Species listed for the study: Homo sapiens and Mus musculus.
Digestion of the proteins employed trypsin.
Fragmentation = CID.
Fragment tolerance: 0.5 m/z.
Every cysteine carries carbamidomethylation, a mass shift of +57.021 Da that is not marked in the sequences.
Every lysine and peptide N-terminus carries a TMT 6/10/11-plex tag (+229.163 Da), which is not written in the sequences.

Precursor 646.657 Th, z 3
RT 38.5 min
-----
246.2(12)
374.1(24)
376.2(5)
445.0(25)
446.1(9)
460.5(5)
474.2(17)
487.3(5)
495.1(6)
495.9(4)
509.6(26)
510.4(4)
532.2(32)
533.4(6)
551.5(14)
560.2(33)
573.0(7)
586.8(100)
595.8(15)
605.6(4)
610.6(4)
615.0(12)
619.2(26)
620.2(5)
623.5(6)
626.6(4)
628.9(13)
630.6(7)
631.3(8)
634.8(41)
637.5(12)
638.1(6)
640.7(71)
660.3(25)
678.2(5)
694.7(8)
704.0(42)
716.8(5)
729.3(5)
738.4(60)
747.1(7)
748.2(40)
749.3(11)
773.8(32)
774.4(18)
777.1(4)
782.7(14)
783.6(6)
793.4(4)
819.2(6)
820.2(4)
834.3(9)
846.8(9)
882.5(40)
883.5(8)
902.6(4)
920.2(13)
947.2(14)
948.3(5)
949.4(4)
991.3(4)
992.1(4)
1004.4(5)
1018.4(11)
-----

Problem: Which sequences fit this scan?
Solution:
  SCQTAGIATAESSAQAR | firm

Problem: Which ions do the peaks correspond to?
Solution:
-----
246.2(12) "y2"
374.1(24) "y3"
376.2(5) "unknown"
445.0(25) "y4"
446.1(9) "y4 13C"
460.5(5) "y9^2"
474.2(17) "b7^2"
487.3(5) "unknown"
495.1(6) "unknown"
495.9(4) "unknown"
509.6(26) "b8^2"
510.4(4) "unknown"
532.2(32) "y5"
533.4(6) "unknown"
551.5(14) "unknown"
560.2(33) "b9^2"
573.0(7) "unknown"
586.8(100) "b10-18^2"
595.8(15) "b10^2"
605.6(4) "unknown"
610.6(4) "unknown"
615.0(12) "unknown"
619.2(26) "y6"
620.2(5) "y6 13C"
623.5(6) "unknown"
626.6(4) "unknown"
628.9(13) "unknown"
630.6(7) "unknown"
631.3(8) "unknown"
634.8(41) "unknown"
637.5(12) "unknown"
638.1(6) "unknown"
640.7(71) "precursor-18^3"
660.3(25) "b11^2"
678.2(5) "unknown"
694.7(8) "b12-18^2"
704.0(42) "b12^2"
716.8(5) "unknown"
729.3(5) "unknown"
738.4(60) "b13-18^2"
747.1(7) "unknown"
748.2(40) "y7"
749.3(11) "y7 13C"
773.8(32) "b14-18^2"
774.4(18) "unknown"
777.1(4) "b5"
782.7(14) "b14^2"
783.6(6) "unknown"
793.4(4) "unknown"
819.2(6) "y8"
820.2(4) "y8 13C"
834.3(9) "b6"
846.8(9) "b15^2"
882.5(40) "b16^2"
883.5(8) "unknown"
902.6(4) "unknown"
920.2(13) "y9"
947.2(14) "b7"
948.3(5) "b7 13C"
949.4(4) "unknown"
991.3(4) "y10"
992.1(4) "unknown"
1004.4(5) "unknown"
1018.4(11) "b8"
-----

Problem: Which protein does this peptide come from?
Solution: Cytoplasmic dynein 2 intermediate chain 2 (Dync2i2, Q5U4F6, Mus musculus), residues 64 to 80.